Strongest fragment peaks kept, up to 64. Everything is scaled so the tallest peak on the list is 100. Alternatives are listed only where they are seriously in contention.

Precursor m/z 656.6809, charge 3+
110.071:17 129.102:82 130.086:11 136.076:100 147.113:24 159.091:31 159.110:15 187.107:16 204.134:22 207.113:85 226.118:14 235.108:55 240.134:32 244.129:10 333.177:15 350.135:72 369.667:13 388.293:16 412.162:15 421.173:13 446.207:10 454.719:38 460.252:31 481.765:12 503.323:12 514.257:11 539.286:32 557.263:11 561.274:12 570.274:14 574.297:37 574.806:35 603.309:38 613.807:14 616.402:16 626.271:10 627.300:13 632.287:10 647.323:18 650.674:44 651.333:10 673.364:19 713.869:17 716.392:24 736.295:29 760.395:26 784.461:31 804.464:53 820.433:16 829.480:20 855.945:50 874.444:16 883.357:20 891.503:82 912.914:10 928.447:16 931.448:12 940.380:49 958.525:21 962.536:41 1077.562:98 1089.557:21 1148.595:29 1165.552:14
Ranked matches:
#1 EKANVISHMELIGNVEGK	0.99
Calculated mass: 1967.0146 Da | Precursor error: +3.2 ppm | Bonds covered: 12 of 17 | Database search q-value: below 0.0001 | Taxon: Cellulophaga lytica | Neutral mass: 1967.021 Da | Residues the ladder does not order: E1-K2, N4-V5, I6-S7, G13-V15
Fragment ions:
| m/z | ion |
|---|---|
| 129.102 | y1-H2O |
| 855.945 | y16++ |
| 650.674 | p-H2O+++ |
| 603.309 | y6 |
| 240.134 | b2-H2O |
| 716.392 | y7 |
| 147.113 | y1 |
| 204.134 | y2 |
| 958.525 | y9 |
| 1089.557 | y10 |
| 829.480 | y8 |
| 713.869 | y13++ |
| 110.071 | H immonium |
| 874.444 | b16-NH3++ |
| 187.107 | y2-NH3 |
| 820.433 | y15++ |
| 333.177 | y3 |
| 613.807 | y11++ |
| 570.274 | b10++ |
| 561.274 | b10-H2O++ |
| 130.086 | y1-NH3 |
Likely interfering peptide: YADASGMLDKLK [z=2] - b2 235.108, b3 350.135, y3 388.293, b4 421.173, y5 616.402, y7 804.464, y9 962.536, y10 1077.562, y11 1148.595, b11 1165.552

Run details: Species listed for the study: Cellulophaga lytica and Pseudosulfitobacter pseudonitzschiae. Sample conditions: material: cells from agar colonies; medium: RMAR agar (1.2% agar). Digested with trypsin. Fragmentation was carried out by HCD, with Orbitrap Exploris 480 as the instrument.